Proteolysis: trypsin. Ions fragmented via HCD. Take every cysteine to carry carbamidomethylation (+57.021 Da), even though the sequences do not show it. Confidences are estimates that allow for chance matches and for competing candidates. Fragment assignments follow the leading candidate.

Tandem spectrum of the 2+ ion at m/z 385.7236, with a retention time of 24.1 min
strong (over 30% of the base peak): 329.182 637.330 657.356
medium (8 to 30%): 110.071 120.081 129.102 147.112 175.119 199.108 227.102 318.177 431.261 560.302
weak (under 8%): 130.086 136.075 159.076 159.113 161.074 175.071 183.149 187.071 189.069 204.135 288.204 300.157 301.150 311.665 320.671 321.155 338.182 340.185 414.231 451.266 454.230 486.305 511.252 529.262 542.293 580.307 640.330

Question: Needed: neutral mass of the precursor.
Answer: 769.433 Da, from (m/z − 1.00728) × 2.

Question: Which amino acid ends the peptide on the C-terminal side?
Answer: Lysine, written K.

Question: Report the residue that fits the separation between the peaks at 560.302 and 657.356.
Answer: Gap 97.054: proline (P), residue mass 97.053.

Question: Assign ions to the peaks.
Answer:
ion	m/z
y1	147.112
y5	431.261
y6	560.302
y7	657.356
y7++	329.182
b3	340.185
y1-H2O	129.102
y1-NH3	130.086
y5-NH3	414.231
y6-H2O	542.293
y7-NH3	640.330
y7-NH3++	320.671
a2	183.149
int(PE-CO)	199.108
int(PE)	227.102
int(PEAAAA)	511.252

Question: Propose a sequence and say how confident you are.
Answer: LPEAAAAK - 99%

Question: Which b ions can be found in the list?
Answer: b3.

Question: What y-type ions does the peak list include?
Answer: y1, y5, y6 and y7.